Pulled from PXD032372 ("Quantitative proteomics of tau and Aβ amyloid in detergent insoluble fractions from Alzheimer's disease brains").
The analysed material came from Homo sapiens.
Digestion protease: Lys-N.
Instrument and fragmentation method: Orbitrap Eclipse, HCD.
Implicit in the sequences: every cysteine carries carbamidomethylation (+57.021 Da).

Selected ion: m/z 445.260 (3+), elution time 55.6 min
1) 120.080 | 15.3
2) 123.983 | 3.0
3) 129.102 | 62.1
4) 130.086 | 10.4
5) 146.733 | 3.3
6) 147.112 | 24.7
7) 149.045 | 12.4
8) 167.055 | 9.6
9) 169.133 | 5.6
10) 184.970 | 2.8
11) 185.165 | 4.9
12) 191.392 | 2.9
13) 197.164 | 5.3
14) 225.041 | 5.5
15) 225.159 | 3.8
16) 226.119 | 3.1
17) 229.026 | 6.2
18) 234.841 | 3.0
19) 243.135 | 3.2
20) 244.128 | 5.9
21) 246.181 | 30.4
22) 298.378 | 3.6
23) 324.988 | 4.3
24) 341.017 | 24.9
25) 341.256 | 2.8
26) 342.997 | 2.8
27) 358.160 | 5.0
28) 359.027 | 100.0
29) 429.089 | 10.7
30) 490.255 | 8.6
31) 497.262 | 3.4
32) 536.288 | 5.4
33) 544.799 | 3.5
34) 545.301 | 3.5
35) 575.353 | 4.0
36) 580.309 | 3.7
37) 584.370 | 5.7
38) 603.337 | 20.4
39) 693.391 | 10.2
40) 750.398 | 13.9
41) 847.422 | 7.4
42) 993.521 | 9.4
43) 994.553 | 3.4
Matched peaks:
147.11  y1 +K
246.18  y2 +V
490.26  y4 +ED
603.34  y5 +L
750.40  y6 +F
993.52  y8 +DK
497.26  y8(2+)
341.26  b3 +KLV
584.37  b5 +DK
544.80  b9(2+)
129.10  y1-18
130.09  y1-17
225.16  b2-17
536.29  b9-17(2+)
358.16  int. LED
120.08  imm(F)
545.30  b9(2+) M+1
Peptide: KLVDKFLEDVK
Probability correct: 99%
Mods: none
Formula: C62H104N14O18
Theoretical neutral mass: 1332.7653 Da
Backbone bonds with an ion: 6 of 10
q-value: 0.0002
Taxon: Homo sapiens
Neutral mass: 1332.758 Da
Stretches of unproven order: K1-V3, D4-K5, E8-D9